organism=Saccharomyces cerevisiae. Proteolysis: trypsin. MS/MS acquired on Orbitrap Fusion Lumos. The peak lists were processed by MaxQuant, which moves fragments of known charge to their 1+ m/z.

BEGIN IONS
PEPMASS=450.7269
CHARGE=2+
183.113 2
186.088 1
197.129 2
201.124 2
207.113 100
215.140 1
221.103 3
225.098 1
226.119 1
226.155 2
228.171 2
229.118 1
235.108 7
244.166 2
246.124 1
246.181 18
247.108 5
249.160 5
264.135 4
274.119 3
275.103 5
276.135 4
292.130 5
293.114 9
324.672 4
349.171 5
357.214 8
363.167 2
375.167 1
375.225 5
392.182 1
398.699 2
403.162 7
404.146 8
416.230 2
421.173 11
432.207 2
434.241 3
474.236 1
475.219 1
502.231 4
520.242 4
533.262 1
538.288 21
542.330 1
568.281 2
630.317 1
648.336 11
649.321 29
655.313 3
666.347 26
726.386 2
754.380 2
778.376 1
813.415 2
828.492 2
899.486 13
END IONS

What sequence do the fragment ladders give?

Taking the precursor at m/z 450.7269 with its charge of 2+, we get a neutral mass of 899.439 Da.

y-ion ladder, read starting at the C-terminus, from H2O plus a proton (19.018):
y2 246.181: +227.163 = a gap consistent with K + V
y3 375.225: +129.044 = E
y4 538.288: +163.063 = Y
y5 666.347: +128.059 = Q
y6 813.415: +147.068 = F
Taking the last y ion from MH+ leaves 87.03 = S

b fragments, read from the N-terminus, starting with one proton (1.007):
b2 235.108: +234.101 = a gap consistent with A + Y, or F + S, or H + P
b3 363.167: +128.059 = Q

Reading, N- to C-terminus: SFQYE(227.163 Da) (unresolved stretches are given as masses).

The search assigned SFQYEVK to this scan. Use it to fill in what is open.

227.163 = VK (calculated 227.163)
Whole peptide: calculated 899.439 Da, measured 899.439.

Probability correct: 99%
Assignments: 207.11 = a2; 649.32 = y5-NH3; 666.35 = y5; 538.29 = y4; 246.18 = y2; 648.34 = y5-H2O; 421.17 = int QYE; 293.11 = int YE; 357.21 = y3-H2O; 403.16 = int QYE-H2O; 235.11 = b2; 292.13 = int QY; 275.10 = int YE-H2O; 375.23 = y3; 276.14 = int FQ; 324.67 = y5-H2O++; 520.24 = int QYEV; 264.14 = int QY-CO; 813.42 = y6; 201.12 = int EV-CO; 363.17 = b3; 228.17 = y2-H2O; 398.70 = y6-NH3++; 392.18 = int YEV; 229.12 = int EV